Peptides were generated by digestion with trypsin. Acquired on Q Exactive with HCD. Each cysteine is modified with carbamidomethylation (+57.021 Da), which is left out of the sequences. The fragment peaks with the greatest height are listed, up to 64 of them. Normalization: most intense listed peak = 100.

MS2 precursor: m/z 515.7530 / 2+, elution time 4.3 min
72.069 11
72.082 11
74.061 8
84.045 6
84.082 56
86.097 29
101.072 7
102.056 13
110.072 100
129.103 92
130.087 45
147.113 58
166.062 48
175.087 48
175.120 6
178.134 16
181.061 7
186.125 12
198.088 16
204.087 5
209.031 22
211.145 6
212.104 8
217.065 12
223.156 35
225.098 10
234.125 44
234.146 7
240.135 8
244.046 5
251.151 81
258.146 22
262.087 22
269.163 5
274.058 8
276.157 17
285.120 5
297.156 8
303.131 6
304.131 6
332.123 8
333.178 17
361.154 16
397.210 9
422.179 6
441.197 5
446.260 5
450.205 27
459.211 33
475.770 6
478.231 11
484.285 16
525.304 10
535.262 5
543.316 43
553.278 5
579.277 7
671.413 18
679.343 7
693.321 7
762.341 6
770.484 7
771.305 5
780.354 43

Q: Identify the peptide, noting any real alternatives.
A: LHSNTW(+15.99)EK 90%

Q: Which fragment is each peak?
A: immonium T = 74.061 | immonium E-H2O = 84.045 | immonium K-NH3 = 84.082 | immonium L/I = 86.097 | immonium E = 102.056 | immonium H = 110.072 | y1-H2O = 129.103 | y1-NH3 = 130.087 | y1 = 147.113 | a2 = 223.156 | int HS = 225.098 | b2 = 251.151 | y2-H2O = 258.146 | y2 = 276.157 | int SNT-H2O = 285.120 | int SNT = 303.131 | int TW(+15.99) = 304.131 | int W(+15.99)E = 332.123 | y7-H2O²⁺ = 450.205 | y7²⁺ = 459.211 | y3 = 478.231 | b5-H2O = 535.262 | b5 = 553.278 | y4 = 579.277 | y5 = 693.321 | y6-H2O = 762.341 | y6 = 780.354

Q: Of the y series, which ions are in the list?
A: y1, y2, y3, y4, y5, y6 and y7.

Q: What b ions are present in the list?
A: b2 and b5.